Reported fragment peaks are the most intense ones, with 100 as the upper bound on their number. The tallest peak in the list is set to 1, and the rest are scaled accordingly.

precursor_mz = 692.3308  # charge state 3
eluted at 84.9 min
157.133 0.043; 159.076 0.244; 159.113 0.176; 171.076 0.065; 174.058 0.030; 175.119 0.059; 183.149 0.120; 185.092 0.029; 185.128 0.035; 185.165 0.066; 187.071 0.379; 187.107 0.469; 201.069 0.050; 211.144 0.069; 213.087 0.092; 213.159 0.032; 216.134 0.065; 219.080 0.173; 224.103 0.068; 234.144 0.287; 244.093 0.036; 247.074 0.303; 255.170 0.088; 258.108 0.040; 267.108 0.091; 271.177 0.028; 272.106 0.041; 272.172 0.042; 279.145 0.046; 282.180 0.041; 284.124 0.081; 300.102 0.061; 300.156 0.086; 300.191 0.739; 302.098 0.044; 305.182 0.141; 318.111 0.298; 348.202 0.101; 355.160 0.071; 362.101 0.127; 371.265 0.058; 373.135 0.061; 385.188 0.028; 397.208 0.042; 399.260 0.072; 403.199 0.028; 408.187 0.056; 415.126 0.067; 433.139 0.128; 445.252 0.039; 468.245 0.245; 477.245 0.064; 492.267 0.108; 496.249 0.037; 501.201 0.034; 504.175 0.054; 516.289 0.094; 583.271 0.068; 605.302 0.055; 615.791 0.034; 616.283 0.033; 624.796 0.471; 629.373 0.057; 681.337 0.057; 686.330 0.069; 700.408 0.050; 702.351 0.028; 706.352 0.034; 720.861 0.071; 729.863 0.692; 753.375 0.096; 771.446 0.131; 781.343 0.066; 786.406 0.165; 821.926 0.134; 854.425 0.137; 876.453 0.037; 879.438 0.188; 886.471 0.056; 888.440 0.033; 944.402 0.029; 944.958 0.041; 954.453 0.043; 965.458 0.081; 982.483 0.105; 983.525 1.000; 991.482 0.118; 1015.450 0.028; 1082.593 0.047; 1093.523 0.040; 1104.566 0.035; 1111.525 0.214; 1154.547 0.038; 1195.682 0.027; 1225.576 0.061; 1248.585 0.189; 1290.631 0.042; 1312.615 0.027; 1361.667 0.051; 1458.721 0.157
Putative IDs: {"ADMDALPIHEQTGLDYASK": "very strong"}
PTMs: none | Elemental formula: C89H139N23O32S | Calculated mass: 2073.9677 Da | Error: +1.4 ppm | Share of listed intensity explained: 57% | From protein: Amidohydrolase family protein (SPO2808, Q5LPP0) | Species: Ruegeria pomeroyi | Measured neutral mass: 2073.971 Da
Identified fragments: 157.133 -> AL-CO internal, 159.076 -> a2, 183.149 -> LP-CO internal, 185.128 -> AL internal, 187.071 -> b2, 211.144 -> LP internal, 216.134 -> y2-H2O, 219.080 -> DM-CO internal, 234.144 -> y2, 247.074 -> DM internal, 258.108 -> EQ internal, 267.108 -> HE internal, 282.180 -> ALP internal, 300.102 -> b3-H2O, 300.156 -> DAL internal, 305.182 -> y3, 318.111 -> b3, 348.202 -> PIH internal, 362.101 -> DMD internal, 397.208 -> DALP internal, 415.126 -> b4-H2O, 433.139 -> b4, 468.245 -> y4, 477.245 -> PIHE internal, 504.175 -> b5, 583.271 -> y5, 605.302 -> PIHEQ internal, 615.791 -> y11-H2O 2+, 616.283 -> y11-NH3 2+, 624.796 -> y11 2+, 681.337 -> y12 2+, 686.330 -> precursor-H2O 3+, 706.352 -> PIHEQT internal, 720.861 -> y13-H2O 2+, 729.863 -> y13 2+, 753.375 -> y7, 786.406 -> y14 2+, 821.926 -> y15 2+, 854.425 -> y8, 879.438 -> y16 2+, 944.958 -> y17 2+, 965.458 -> y9-NH3, 982.483 -> y9, 1093.523 -> y10-H2O, 1111.525 -> y10, 1248.585 -> y11, 1361.667 -> y12, 1458.721 -> y13
Looks chimeric with: SVLVPDAAIAAAQR/2 at m/z 691.39, with 175.119 -> y1, 187.107 -> b2, 300.191 -> b3, 399.260 -> b4, 445.252 -> y4, 516.289 -> y5, 629.373 -> y6, 700.408 -> y7, 771.446 -> y8, 886.471 -> y9, 983.525 -> y10, 1082.593 -> y11, 1195.682 -> y12

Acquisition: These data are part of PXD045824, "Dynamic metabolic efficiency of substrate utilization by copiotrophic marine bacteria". Species listed for the study: Alteromonas macleodii and Ruegeria pomeroyi DSS-3. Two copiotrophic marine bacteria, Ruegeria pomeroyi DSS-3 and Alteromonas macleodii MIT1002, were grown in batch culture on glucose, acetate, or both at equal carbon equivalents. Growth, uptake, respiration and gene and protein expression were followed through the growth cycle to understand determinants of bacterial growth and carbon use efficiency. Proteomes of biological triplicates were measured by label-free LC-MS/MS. Conditions of this sample: strain: DSS-3; material: cells; medium: acetate. The digest was prepared with trypsin. Which instrument? Orbitrap Fusion.